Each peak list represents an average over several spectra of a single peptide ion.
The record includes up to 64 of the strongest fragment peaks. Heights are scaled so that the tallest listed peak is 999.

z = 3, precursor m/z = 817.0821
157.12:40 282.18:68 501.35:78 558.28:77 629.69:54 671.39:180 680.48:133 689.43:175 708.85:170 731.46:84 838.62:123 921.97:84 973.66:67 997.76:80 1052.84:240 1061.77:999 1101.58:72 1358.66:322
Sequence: LTLPLAGGHATDNDGEGTVERPTK
Confidence: low
Matched peaks:
- 1061.77: y21(2+)
- 1358.66: b14-18
- 1052.84: b21(2+) or y21-18(2+)
- 501.35: y4
- 1101.58: b22(2+)

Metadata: Sample from Zea mays. How were the ions fragmented? By HCD. The fragment scans are low resolution (about ±0.5 m/z).